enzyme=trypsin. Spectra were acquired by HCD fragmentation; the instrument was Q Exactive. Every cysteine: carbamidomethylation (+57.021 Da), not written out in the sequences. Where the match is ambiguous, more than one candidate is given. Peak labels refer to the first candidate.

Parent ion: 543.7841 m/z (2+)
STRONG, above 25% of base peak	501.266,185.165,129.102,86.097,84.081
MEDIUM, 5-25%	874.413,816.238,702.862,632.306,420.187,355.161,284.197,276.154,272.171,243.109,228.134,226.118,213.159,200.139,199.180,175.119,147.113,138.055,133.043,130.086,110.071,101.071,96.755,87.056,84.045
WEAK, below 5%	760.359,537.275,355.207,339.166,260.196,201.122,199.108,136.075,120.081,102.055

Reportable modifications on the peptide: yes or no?
No modification to report.

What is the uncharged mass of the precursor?
A neutral mass of 1085.554 Da follows from (m/z − 1.00728) × 2.

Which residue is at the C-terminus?
That is lysine (K).

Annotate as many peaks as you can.
147.113 y1; 276.154 y2; 501.266 y4; 632.306 y5; 760.359 y6; 874.413 y7; 213.159 b2; 129.102 y1-H2O; 130.086 y1-NH3; 185.165 a2; 200.139 internal LN-CO; 226.118 internal PQ; 228.134 internal LN; 243.109 internal NQ; 355.161 internal PQE; 84.045 Imm-E-H2O; 84.081 Imm-K-NH3; 86.097 Imm-L/I; 87.056 Imm-N; 101.071 Imm-Q; 102.055 Imm-E

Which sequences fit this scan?
VLNQMPQEK (0.99)

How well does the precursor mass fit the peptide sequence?
The m/z calculates to 543.7842, so the error is -0.3 ppm.

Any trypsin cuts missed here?
None were missed.

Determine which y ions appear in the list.
y1, y2, y4, y5, y6 and y7.